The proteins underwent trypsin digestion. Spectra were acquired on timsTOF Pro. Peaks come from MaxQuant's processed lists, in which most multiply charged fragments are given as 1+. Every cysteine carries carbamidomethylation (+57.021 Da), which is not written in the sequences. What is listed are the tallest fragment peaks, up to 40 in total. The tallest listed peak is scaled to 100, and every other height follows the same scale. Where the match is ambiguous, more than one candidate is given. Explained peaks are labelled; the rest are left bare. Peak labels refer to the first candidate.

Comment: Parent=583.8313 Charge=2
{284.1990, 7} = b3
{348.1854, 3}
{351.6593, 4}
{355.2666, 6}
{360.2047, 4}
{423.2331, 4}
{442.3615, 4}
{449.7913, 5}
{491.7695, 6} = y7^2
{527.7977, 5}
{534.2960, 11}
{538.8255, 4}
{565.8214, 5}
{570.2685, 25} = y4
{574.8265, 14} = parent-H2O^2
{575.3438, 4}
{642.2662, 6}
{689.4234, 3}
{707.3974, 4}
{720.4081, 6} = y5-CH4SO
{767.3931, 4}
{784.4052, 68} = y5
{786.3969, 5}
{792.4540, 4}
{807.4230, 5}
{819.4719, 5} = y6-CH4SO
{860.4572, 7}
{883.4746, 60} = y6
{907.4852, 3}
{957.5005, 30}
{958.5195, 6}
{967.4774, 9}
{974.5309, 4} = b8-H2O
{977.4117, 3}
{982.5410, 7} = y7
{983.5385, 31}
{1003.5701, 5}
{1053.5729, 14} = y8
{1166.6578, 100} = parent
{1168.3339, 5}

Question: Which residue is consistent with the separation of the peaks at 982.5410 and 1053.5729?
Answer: Observed difference: 71.0319. Matching residue: alanine (A). Residue mass: 71.0371.

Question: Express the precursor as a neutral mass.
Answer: 1165.648 Da, the result of (m/z minus 1.00728) times 2.

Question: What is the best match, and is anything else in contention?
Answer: LAVVK(hib)FTM(ox)R
Match confidence: 90%

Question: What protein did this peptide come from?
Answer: Thioredoxin-like protein 1 (Txnl1, Q8CDN6), residues 24 to 32.

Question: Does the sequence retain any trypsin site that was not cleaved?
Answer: Zero.

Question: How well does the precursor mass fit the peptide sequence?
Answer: Calculation gives m/z 583.8337, hence an error of -4.2 ppm.